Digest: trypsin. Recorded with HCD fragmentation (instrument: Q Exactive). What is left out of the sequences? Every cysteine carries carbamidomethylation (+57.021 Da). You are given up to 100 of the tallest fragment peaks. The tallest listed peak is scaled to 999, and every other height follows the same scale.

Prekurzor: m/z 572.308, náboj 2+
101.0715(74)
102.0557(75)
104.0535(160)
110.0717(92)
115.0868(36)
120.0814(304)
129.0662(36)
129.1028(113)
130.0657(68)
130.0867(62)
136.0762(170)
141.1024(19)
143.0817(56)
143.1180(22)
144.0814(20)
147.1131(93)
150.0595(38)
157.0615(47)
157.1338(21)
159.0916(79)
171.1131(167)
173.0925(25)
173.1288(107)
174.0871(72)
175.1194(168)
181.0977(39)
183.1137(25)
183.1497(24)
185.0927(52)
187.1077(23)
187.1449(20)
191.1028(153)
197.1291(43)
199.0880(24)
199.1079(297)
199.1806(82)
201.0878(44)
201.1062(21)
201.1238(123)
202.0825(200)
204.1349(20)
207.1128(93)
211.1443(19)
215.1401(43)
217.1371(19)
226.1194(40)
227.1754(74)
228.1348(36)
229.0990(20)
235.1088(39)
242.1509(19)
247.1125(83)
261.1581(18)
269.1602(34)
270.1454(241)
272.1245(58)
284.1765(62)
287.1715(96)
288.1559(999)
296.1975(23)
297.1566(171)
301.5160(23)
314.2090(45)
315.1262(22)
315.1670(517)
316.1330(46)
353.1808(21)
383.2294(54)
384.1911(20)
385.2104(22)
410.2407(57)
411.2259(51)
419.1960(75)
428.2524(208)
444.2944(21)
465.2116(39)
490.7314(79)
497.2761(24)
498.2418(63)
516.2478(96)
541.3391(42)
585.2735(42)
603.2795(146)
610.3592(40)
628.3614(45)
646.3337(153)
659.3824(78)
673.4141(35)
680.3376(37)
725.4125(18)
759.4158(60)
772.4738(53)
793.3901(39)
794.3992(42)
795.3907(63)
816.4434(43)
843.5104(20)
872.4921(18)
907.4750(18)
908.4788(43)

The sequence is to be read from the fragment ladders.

The precursor at m/z 572.308, charge 2+, has a neutral mass of 1142.601 Da.

The y-ion series, read from the C-terminus, with a start of 19.018 (water plus a proton):
y2 191.1028: +172.0850 = possibly A + T (order not shown)
y3 288.1559: +97.0531 = P
y4 419.1960: +131.0401 = M
y5 516.2478: +97.0518 = P
y6 603.2795: +87.0317 = S
Difference between MH+ and the last y ion: 540.33 = a gap (residues unknown)

Beginning at a proton (1.007), read the b ions from the N-terminus:
b2 202.0825: +201.0752 = possibly N + S (order not shown)
b3 315.1670: +113.0845 = L/I
b4 428.2524: +113.0854 = L/I
b5 541.3391: +113.0867 = L/I
b6 628.3614: +87.0223 = S
b7 725.4125: +97.0511 = P

That gives [gap 201.0752]LLLSPMP[gap 172.0850]; these steps do not settle the rest. L stands for leucine or isoleucine, which have the same mass.

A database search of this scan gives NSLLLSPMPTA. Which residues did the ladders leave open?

Gap 201.0752 -> NS (201.075)
Gap 172.0850 -> TA (172.085)
The peptide's calculated mass is 1142.601 Da.

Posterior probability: 0.99
Fragment assignments: {"104.0535": "immonium M", "171.1131": "internal PT-CO", "173.0925": "y2-H2O", "173.1288": "internal SL-CO", "174.0871": "a2", "181.0977": "internal PT-H2O", "183.1137": "internal SL-H2O", "185.0927": "internal SP", "191.1028": "y2", "199.1079": "internal PT", "199.1806": "internal LL-CO", "201.1062": "internal PM-CO", "201.1238": "internal SL", "202.0825": "b2", "227.1754": "internal LL", "229.0990": "internal PM", "270.1454": "y3-H2O", "287.1715": "a3", "288.1559": "y3", "296.1975": "internal SLL-H2O", "297.1566": "b3-H2O", "314.2090": "internal SLL", "315.1670": "b3", "316.1330": "internal SPM", "410.2407": "b4-H2O", "411.2259": "b4-NH3", "419.1960": "y4", "428.2524": "b4", "498.2418": "y5-H2O", "516.2478": "y5", "541.3391": "b5", "585.2735": "y6-H2O", "603.2795": "y6", "610.3592": "b6-H2O", "628.3614": "b6", "725.4125": "b7"}